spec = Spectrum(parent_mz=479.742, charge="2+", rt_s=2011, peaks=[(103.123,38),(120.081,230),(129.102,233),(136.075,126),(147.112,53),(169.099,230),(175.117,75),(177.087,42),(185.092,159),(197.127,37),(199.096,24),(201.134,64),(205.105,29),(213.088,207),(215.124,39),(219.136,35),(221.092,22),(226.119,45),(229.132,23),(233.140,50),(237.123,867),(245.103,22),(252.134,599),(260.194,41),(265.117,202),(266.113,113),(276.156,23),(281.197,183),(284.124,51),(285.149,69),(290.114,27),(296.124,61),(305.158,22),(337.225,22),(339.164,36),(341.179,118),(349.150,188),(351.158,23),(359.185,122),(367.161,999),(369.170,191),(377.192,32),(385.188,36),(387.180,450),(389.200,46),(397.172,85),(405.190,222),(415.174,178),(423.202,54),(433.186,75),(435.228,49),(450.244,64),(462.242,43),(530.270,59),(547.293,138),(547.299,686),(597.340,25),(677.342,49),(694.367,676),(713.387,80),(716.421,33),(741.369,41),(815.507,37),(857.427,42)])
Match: TYFPQFR
Chance of being right: 0.98
Modifications: none
Intensity explained: 35%
Specificity: one end was not made by the enzyme
Order not fixed by the main ion series: Q5-F6
Peak annotations: 237.123 is a2; 547.299 is y4; 694.367 is y5; 120.081 is imm. F; 265.117 is b2; 136.075 is imm. Y; 175.117 is y1; 450.244 is y3; 530.270 is y4-NH3; 677.342 is y5-NH3; 857.427 is y6; 305.158 is y2-NH3

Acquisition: Digested with trypsin.